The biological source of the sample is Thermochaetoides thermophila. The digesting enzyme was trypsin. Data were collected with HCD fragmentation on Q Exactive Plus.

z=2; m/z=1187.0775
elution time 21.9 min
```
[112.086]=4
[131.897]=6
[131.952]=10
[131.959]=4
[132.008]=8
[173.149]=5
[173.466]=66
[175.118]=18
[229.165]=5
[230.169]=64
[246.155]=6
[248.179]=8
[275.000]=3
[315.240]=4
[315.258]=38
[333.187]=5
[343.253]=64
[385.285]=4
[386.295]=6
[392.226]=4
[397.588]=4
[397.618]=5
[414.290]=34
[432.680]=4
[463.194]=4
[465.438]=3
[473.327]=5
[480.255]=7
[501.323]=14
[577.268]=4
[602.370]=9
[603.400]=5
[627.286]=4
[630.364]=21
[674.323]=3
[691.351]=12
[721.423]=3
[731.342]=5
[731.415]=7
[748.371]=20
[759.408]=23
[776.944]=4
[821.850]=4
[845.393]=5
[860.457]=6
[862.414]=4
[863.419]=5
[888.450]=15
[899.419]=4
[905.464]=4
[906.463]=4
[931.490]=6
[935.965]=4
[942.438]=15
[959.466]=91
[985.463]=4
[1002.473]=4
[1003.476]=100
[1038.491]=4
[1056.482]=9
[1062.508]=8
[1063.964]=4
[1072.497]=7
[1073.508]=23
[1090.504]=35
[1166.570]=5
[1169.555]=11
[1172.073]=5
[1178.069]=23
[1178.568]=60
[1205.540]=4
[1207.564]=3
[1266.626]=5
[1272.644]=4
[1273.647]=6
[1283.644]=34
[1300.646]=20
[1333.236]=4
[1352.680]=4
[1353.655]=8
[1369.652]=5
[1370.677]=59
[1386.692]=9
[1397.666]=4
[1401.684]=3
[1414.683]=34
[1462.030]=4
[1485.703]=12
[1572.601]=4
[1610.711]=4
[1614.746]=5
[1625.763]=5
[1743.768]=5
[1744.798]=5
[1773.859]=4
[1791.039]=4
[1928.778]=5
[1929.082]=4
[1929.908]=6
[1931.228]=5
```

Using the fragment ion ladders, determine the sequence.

The 2+ precursor ion, m/z 1187.0775, has neutral mass 2372.140 Da.

y ions in order from the C-terminus, measured from water plus a proton (19.018):
y1 175.118: +156.100 = R
y2 246.155: +71.037 = A
y3 333.187: +87.032 = S
y4 480.255: +147.068 = F
y6 691.351: +211.096 = possibly N + P
y7 748.371: +57.020 = G
y8 862.414: +114.043 = N
y9 959.466: +97.052 = P
y10 1073.508: +114.042 = N
y12 1283.644: +210.136 = possibly L/I + P
y13 1370.677: +87.033 = S
y14 1485.703: +115.026 = D
y15 1614.746: +129.043 = E
From the end of the y ladder to the whole peptide (MH+): 758.40 = a gap, left open

The b-ion series, read from the N-terminus, with a start of 1.007 (one proton):
b1 343.253: +342.246 = L/I with the terminal +229.16
b2 414.290: +71.037 = A
b3 501.323: +87.033 = S
b4 630.364: +129.041 = E
b5 759.408: +129.044 = E
b6 888.450: +129.042 = E
b7 1003.476: +115.026 = D
b8 1090.504: +87.028 = S
b10 1300.646: +210.142 = possibly L/I + P
b11 1414.683: +114.037 = N

What the steps support is [+229.1629]-LASEEEDS{210.142}NPNG{211.096}FSAR; they leave the rest open. Read L as L or I.

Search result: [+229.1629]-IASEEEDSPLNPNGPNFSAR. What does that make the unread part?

The gap of 210.142 is PL, calculated 210.137.
The gap of 211.096 is PN, calculated 211.096.
Calculated mass 2372.145 Da; observed 2372.140 Da.

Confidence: almost certain, 99%
Ions assigned: {"112.086": "imm R-NH3", "175.118": "y1", "230.169": "tag ion", "246.155": "y2", "315.258": "a1", "333.187": "y3", "343.253": "b1", "386.295": "a2", "414.290": "b2", "473.327": "a3", "480.255": "y4", "501.323": "b3", "577.268": "y5-NH3", "602.370": "a4", "627.286": "int PNGPNF", "630.364": "b4", "674.323": "y6-NH3", "691.351": "y6", "731.342": "y7-NH3", "731.415": "a5", "748.371": "y7", "759.408": "b5", "845.393": "y8-NH3", "860.457": "a6", "862.414": "y8", "888.450": "b6", "942.438": "y9-NH3", "959.466": "y9", "985.463": "b7-H2O", "1003.476": "b7", "1056.482": "y10-NH3", "1062.508": "a8", "1072.497": "b8-H2O", "1073.508": "y10", "1090.504": "b8", "1169.555": "b9-H2O", "1178.069": "parent-H2O^2", "1178.568": "parent-NH3^2", "1266.626": "y12-NH3", "1272.644": "a10", "1273.647": "a10 iso1", "1283.644": "y12", "1300.646": "b10", "1353.655": "y13-NH3", "1370.677": "y13", "1386.692": "a11", "1397.666": "b11-NH3", "1414.683": "b11", "1485.703": "y14", "1614.746": "y15"}